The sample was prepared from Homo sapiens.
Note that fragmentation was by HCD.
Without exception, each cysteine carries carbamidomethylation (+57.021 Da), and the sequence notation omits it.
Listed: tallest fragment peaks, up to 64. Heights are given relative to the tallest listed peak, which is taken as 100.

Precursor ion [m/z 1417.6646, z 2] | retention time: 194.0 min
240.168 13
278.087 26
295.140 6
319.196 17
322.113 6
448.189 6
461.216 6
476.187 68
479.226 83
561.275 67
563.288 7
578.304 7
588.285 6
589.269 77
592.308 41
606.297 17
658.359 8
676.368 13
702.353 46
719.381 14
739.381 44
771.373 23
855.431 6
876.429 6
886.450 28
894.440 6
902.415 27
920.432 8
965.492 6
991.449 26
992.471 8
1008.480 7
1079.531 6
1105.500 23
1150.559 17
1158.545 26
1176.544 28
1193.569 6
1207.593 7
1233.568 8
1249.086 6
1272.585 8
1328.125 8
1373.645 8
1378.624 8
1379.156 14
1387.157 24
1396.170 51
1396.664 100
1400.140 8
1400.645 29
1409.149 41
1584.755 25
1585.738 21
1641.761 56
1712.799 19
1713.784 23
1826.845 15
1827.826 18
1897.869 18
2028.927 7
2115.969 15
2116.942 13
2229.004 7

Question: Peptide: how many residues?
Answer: Length: 27 residues.

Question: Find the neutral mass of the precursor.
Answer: The calculation (m/z − 1.00728) × 2 returns 2833.315 Da.

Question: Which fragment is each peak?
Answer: 319.20 -> y3 +TAK, 479.23 -> y4 +C, 592.31 -> y5 +I, 739.38 -> y6 +F, 886.45 -> y7 +F, 1158.55 -> y10 +GSQ, 1272.59 -> y11 +N, 1373.65 -> y12 +T, 1584.76 -> y14 +PN, 1641.76 -> y15 +G, 1712.80 -> y16 +A, 1826.85 -> y17 +N, 1897.87 -> y18 +A, 2028.93 -> y19 +M, 2115.97 -> y20 +S, 2229.00 -> y21 +L, 606.30 -> b6, 719.38 -> b7 +L, 1008.48 -> b10 +SMA, 1193.57 -> b12 +NA, 461.22 -> y4-18, 588.29 -> b6-18, 1105.50 -> b11-17, 1176.54 -> b12-17, 1233.57 -> b13-17, 902.42 -> b19-17^2+, 578.30 -> a6, 1409.15 -> p-17^2+

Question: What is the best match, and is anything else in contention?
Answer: [Carbamyl]-HTGPGILSMANAGPNTNGSQFFICTAK (confidence 99%)